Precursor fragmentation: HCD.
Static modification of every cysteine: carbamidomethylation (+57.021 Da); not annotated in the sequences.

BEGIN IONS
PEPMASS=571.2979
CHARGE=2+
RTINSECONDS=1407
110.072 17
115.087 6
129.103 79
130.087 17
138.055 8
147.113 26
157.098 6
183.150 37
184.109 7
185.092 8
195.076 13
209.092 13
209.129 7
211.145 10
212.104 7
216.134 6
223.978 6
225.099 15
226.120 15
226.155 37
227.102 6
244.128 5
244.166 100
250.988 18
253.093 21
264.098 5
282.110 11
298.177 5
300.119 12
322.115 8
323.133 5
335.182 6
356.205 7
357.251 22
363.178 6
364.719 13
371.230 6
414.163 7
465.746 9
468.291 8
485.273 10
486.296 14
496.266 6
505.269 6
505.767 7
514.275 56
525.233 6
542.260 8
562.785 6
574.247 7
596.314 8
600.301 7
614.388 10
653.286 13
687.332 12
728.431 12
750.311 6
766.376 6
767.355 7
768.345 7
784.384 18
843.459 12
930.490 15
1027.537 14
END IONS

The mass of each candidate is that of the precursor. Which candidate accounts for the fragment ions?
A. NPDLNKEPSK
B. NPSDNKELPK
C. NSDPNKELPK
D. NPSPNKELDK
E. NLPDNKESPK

B, NPSDNKELPK. Matching b and y ions: 6 for A, 14 for B, 10 for C, 8 for D and 4 for E.

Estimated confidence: 99%
Annotation:
129.103  y1-H2O
130.087  y1-NH3
147.113  y1
157.098  int. PS-CO
183.150  int. LP-CO
184.109  a2
185.092  int. PS
195.076  b2-NH3
211.145  int. LP
212.104  b2
226.155  y2-H2O
244.166  y2
282.110  b3-NH3
300.119  int. PSD
356.205  y6-NH3++
357.251  y3
364.719  y6++
371.230  int. KEL
414.163  b4
465.746  y8++
485.273  int. NKEL
486.296  y4
505.269  y9-H2O++
505.767  y9-NH3++
514.275  y9++
542.260  int. PSDNK
562.785  precursor-NH3++
614.388  y5
728.431  y6
843.459  y7
930.490  y8
1027.537  y9